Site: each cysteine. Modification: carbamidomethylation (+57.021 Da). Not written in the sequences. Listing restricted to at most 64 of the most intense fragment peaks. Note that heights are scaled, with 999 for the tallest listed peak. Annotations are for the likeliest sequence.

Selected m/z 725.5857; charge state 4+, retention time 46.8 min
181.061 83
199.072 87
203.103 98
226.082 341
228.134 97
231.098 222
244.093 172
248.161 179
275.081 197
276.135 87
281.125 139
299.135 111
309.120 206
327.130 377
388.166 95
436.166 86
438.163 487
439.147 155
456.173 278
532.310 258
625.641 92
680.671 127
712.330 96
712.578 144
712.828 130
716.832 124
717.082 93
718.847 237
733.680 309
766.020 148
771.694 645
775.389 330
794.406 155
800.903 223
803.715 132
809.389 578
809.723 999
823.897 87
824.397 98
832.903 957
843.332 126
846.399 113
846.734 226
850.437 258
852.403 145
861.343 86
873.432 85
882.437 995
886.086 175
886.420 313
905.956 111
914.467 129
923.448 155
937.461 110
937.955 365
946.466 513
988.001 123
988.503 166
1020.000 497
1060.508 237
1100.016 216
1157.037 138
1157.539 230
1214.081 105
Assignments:
* 809.723 = y20³⁺ isotope
* 882.437 = y15²⁺
* 832.903 = y14²⁺
* 771.694 = y19³⁺
* 809.389 = y20³⁺
* 946.466 = y16²⁺
* 1020.000 = y17²⁺
* 327.130 = b3-H2O
* 937.955 = y16-NH3²⁺
* 226.082 = b2-H2O
* 775.389 = y13²⁺
* 886.420 = y22³⁺ isotope
* 733.680 = y18³⁺
* 456.173 = b4-H2O
* 532.310 = y5
* 850.437 = y15-CH4SO²⁺
* 1060.508 = y9
* 718.847 = y12²⁺
* 1157.539 = y19²⁺ isotope
* 800.903 = y14-CH4SO²⁺
* 231.098 = int. TE
* 1100.016 = y18²⁺
* 275.081 = int. NC
* 248.161 = y2
* 886.086 = y22³⁺
* 244.093 = b2
* 988.503 = y17-CH4SO²⁺ isotope
* 794.406 = y7
* 923.448 = y8
* 852.403 = y21³⁺
* 1157.037 = y19²⁺
* 914.467 = y16-CH4SO²⁺
* 843.332 = b7-H2O
* 988.001 = y17-CH4SO²⁺
* 937.461 = y16-H2O²⁺
* 203.103 = int. TE-CO
* 824.397 = y14-NH3²⁺
* 228.134 = int. LN
* 388.166 = int. LNC
* 276.135 = int. FQ
* 823.897 = y14-H2O²⁺
* 861.343 = b7
* 436.166 = int. CFQ
* 873.432 = y15-H2O²⁺
Top candidate: ENTELNCFQVDLTM(+15.99)KHEFDGQVTK
Probability: 99%
Next best: n/a
Mods: oxidation on M14
Precursor error: -0.9 ppm
Explained intensity: 81%
Bond coverage: 16 of 23
Protein match: Mitochondrial morphogenesis protein SLD7 (SLD7, Q08457)
Location: 112-135
Protein's organism: Saccharomyces cerevisiae
Precursor neutral mass: 2898.314 Da
Order taken from the database: E1-N2, T13-K15, F18-D19, G20-V22, T23-K24

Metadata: The sample was obtained from Saccharomyces cerevisiae. BS3-crosslinked complex, glycerol gradient purified, acetone precipitated, reduced, alkylated, LysC/trypsin digested, C18 StageTip desalted, Superdex 30 SEC fractionated; nanoLC-MS/MS on Orbitrap Fusion Lumos. Protease for the digest: trypsin. Acquisition was done on Orbitrap Fusion Lumos.